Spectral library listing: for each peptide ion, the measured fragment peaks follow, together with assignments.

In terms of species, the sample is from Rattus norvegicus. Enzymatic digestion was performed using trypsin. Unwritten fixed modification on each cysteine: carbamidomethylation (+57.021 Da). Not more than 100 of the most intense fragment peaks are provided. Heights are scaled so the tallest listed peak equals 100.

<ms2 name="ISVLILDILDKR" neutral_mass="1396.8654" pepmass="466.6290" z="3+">
<masses>159.113 173.128 175.119 185.165 187.107 199.021 199.180 201.123 213.159 221.114 227.175 269.135 282.180 290.101 291.065 291.120 291.156 300.191 303.213 387.212 412.875 429.853 430.850 430.885 447.863 448.860 644.408 759.434 872.518 985.597</masses>
<heights>34.7 15.6 37.3 18.3 35.7 28.7 42.8 27.7 16.6 100.0 21.5 85.9 15.4 14.6 85.6 16.0 37.3 39.4 77.7 25.6 16.2 29.4 39.9 31.4 17.1 21.0 33.7 47.1 54.4 24.5</heights>
<ion>"" "a2" "y1" "" "" "" "" "b2" "" "" "" "" "b3-H2O" "" "" "" "" "b3" "y2" "" "" "" "" "" "" "" "y5" "y6" "y7" "y8"</ion>
</ms2>
Probability correct: 99%

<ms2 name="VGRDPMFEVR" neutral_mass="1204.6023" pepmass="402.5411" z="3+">
<masses>104.053 112.087 114.066 115.087 116.071 120.081 129.102 142.097 150.055 158.092 175.119 199.086 201.123 214.616 224.029 226.125 227.081 233.624 249.123 249.145 257.160 263.142 274.187 277.117 290.663 290.915 329.156 428.224 441.430 466.241 525.277 550.297 553.773 628.322 656.316 778.389</masses>
<heights>21.6 13.5 6.1 14.9 15.4 100.0 33.5 11.7 11.2 22.1 53.3 13.9 16.4 28.1 95.6 16.6 35.6 17.7 12.7 9.6 13.6 12.1 71.6 12.0 55.5 12.3 26.5 44.9 8.7 5.7 18.1 53.9 15.1 17.2 13.8 12.5</heights>
<ion>"imm. M" "imm. R-NH3" "" "" "" "imm. F" "a2" "" "" "y1-NH3" "y1" "" "" "b4^2" "" "" "" "" "internal FE-CO" "" "y2-NH3" "b5^2" "y2" "internal FE" "" "" "internal GRD" "b4" "" "" "b5" "y4" "y9^2" "a6" "b6" "y6"</ion>
</ms2>
Probability correct: 99%

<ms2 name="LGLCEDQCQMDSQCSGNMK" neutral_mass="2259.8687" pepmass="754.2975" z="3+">
<masses>101.071 104.053 110.071 114.066 116.016 120.081 129.066 129.102 130.086 133.043 136.076 138.055 143.118 147.113 171.112 175.119 178.064 186.075 199.071 216.097 272.069 274.091 278.152 281.099 289.096 290.080 331.142 405.106 419.132 440.538 449.216 536.249 688.295 696.278 816.350 911.369 1026.394 1050.427 1157.437</masses>
<heights>54.5 50.0 20.0 29.0 21.5 11.3 20.5 52.9 28.8 100.0 38.0 32.6 11.3 42.1 24.5 32.5 21.4 22.4 18.9 11.1 20.4 21.9 20.7 17.9 32.3 29.2 11.1 23.3 18.4 18.2 20.7 53.9 22.2 46.4 21.6 26.2 46.6 21.5 19.5</heights>
<ion>"imm. Q" "imm. M" "" "" "" "" "" "y1-H2O" "y1-NH3" "imm. C(cam)" "" "" "a2" "y1" "b2" "" "" "" "" "" "" "" "y2" "" "" "" "internal GLC" "internal CED" "internal CSGN" "" "y4" "y5" "b6" "y6" "b7" "y8" "y9" "" "y10"</ion>
</ms2>
Probability correct: 99%

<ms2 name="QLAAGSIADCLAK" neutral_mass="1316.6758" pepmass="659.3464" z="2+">
<masses>101.071 102.055 110.071 114.066 115.087 120.081 129.066 129.102 130.050 130.086 133.043 136.075 141.066 143.081 145.060 147.112 152.107 155.117 167.081 169.133 173.128 175.118 183.112 185.128 187.144 195.076 196.144 197.128 198.087 200.139 201.123 213.086 213.122 214.154 215.139 216.097 218.149 224.139 225.123 228.134 229.118 231.097 237.123 240.133 241.081 242.149 246.126 256.092 268.165 269.123 274.121 275.170 276.064 284.139 287.134 295.176 296.160 298.139 298.175 311.171 313.186 316.149 316.186 328.113 329.181 330.164 331.232 339.202 345.158 347.101 366.212 367.196 369.175 382.209 389.147 400.218 404.212 424.217 430.243 440.453 460.185 491.263 493.238 510.266 531.222 606.290 631.338 650.840 677.326 726.421 744.421 790.410 809.410 859.455 877.442 916.451 934.462 969.441 1005.500 1076.538</masses>
<heights>20.3 16.2 8.2 10.0 11.2 35.3 31.0 42.4 6.8 19.3 14.9 14.7 14.9 12.5 5.0 32.4 7.0 6.0 6.7 15.7 16.3 13.0 6.1 8.2 9.0 6.8 62.0 77.9 6.2 9.7 22.6 10.1 6.6 100.0 13.4 7.6 27.5 29.4 18.1 8.9 15.5 18.0 6.1 7.1 7.7 35.0 6.1 7.7 17.7 7.9 7.3 14.3 7.6 5.9 5.0 18.4 54.8 6.4 6.4 7.6 30.6 7.0 6.5 6.9 7.3 5.1 9.4 6.6 9.5 19.7 6.0 13.6 11.4 8.9 7.7 6.1 9.4 5.3 6.8 5.4 12.9 33.2 5.3 5.0 6.7 22.1 7.1 6.6 37.0 7.6 7.1 10.5 7.0 10.4 10.2 5.3 32.3 6.9 18.9 29.6</heights>
<ion>"a1" "" "" "" "internal AA-CO" "" "internal AG" "y1-H2O" "" "y1-NH3" "imm. C(cam)" "" "" "internal AA" "internal GS" "y1" "" "" "" "" "" "" "" "internal LA" "" "" "" "" "internal AGS-H2O" "y2-H2O" "y2-NH3" "" "" "a2" "" "internal AGS" "y2" "b2-H2O" "b2-NH3" "" "" "" "" "" "" "b2" "internal CL-CO" "" "" "" "internal CL" "" "internal DC" "" "internal AAGS" "b3-H2O" "b3-NH3" "" "" "" "b3" "" "" "" "internal AGSI" "y6-H2O^2" "y3" "" "internal CLA" "internal ADC" "b4-H2O" "b4-NH3" "" "" "internal DCL" "" "" "b5-NH3" "" "" "internal IADC" "y4" "" "b6-H2O" "" "y5" "" "" "y6" "" "" "y7" "b9-H2O" "" "y8" "y9-H2O" "y9" "b10-H2O" "y10" "y11"</ion>
</ms2>
Probability correct: 99%